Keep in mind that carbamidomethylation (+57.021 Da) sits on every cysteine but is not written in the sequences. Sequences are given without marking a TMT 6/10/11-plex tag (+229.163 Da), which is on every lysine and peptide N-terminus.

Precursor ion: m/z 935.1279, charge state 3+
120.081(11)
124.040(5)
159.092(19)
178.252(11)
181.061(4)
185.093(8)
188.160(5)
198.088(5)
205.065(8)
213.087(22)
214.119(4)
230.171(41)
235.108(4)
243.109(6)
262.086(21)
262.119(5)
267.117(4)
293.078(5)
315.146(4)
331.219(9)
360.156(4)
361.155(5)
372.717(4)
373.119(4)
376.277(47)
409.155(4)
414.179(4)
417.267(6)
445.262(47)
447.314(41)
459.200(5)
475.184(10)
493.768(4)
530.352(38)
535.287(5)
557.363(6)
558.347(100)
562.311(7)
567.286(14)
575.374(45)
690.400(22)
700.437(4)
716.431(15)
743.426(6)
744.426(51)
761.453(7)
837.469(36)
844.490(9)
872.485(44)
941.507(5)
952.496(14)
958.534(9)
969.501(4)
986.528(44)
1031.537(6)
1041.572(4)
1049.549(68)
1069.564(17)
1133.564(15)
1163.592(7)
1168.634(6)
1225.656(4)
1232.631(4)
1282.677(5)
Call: TNIWQNM(ox)VGGM(ox)FNPDFDQAK (secure)
Share of listed intensity explained: 88%
Bonds covered: 16 of 19
From protein: Formate dehydrogenase (Dhaf_1509, B8FP36)
Protein positions: 177-196
Protein's organism: Desulfitobacterium hafniense
Neutral mass: 2802.362 Da
Ions assigned: Imm-F = 120.081, Imm-W = 159.092, int PD-CO = 185.093, int GM(ox) = 205.065, int PD = 213.087, int VGG = 214.119, cleaved tag = 230.171, int QN = 243.109, int NM(ox) = 262.086, int FN = 262.119, int WQ = 315.146, b(1) = 331.219, int PDF = 360.156, int NM(ox)V = 361.155, y(1) = 376.277, int M(ox)FN = 409.155, a(2) = 417.267, b(2) = 445.262, y(2) = 447.314, int PDFD = 475.184, a(3) = 530.352, y(3)-H2O = 557.363, b(3) = 558.347, y(3) = 575.374, y(4) = 690.400, a(4) = 716.431, b(4) = 744.426, y(5) = 837.469, a(5) = 844.490, b(5) = 872.485, y(6) = 952.496, a(6) = 958.534, b(6)-NH3 = 969.501, b(6) = 986.528, y(7)-H2O = 1031.537, y(7) = 1049.549, b(7)-CH4SO = 1069.564, b(7) = 1133.564, y(8) = 1163.592, b(8)-CH4SO = 1168.634, b(9)-CH4SO = 1225.656, b(8) = 1232.631, b(10)-CH4SO = 1282.677

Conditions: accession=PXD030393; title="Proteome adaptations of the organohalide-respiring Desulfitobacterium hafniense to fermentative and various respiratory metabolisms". Sample origin: Desulfitobacterium hafniense DCB-2. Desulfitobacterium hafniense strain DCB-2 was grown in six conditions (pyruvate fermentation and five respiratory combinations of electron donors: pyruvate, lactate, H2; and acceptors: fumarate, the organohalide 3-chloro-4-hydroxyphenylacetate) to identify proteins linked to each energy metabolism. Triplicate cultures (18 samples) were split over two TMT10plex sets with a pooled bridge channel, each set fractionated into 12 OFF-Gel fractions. Conditions of this sample: strain: DCB-2; material: cells; extract: OFF-Gel peptide fraction; fraction: 01. Protein cleavage by trypsin. The peptide ions were fragmented by HCD; the mass spectrometer was Orbitrap Fusion Lumos.